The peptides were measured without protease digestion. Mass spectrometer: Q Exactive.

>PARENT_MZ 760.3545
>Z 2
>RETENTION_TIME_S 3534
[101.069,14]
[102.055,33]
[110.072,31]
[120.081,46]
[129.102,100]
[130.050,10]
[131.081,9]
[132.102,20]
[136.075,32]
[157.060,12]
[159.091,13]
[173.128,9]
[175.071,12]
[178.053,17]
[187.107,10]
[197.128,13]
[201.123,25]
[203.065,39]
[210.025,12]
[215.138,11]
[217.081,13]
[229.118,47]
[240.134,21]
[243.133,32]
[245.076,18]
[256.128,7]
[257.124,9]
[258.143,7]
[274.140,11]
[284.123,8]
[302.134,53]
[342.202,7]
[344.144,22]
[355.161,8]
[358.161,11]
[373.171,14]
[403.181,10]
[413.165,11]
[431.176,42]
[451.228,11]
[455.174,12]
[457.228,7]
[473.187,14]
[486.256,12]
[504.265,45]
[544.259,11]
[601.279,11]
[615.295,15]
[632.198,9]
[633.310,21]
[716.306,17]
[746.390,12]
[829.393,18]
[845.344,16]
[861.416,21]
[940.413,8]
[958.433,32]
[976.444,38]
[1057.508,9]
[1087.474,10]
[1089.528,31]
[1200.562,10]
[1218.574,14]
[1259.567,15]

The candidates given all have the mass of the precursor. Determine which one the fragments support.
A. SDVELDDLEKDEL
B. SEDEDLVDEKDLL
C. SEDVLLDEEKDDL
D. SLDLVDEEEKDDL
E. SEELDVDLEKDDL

A, that is, SDVELDDLEKDEL.

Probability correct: 99%
Fragment annotation: 132.102 (y1) | 504.265 (y4) | 633.310 (y5) | 746.390 (y6) | 861.416 (y7) | 976.444 (y8) | 1089.528 (y9) | 1218.574 (y10) | 203.065 (b2) | 302.134 (b3) | 431.176 (b4) | 544.259 (b5) | 1259.567 (b11) | 243.133 (y2-H2O) | 358.161 (y3-H2O) | 486.256 (y4-H2O) | 615.295 (y5-H2O) | 958.433 (y8-H2O) | 1200.562 (y10-H2O) | 601.279 (y10-NH3++) | 284.123 (b3-H2O) | 413.165 (b4-H2O) | 175.071 (a2) | 274.140 (a3) | 403.181 (a4) | 201.123 (int. VE-CO) | 217.081 (int. DE-CO) | 229.118 (int. VE) | 240.134 (int. EK-H2O) | 245.076 (int. DE) | 258.143 (int. EK) | 342.202 (int. VEL) | 344.144 (int. DVE) | 355.161 (int. EKD-H2O) | 373.171 (int. EKD) | 457.228 (int. DVEL) | 473.187 (int. ELDD) | 102.055 (imm. E)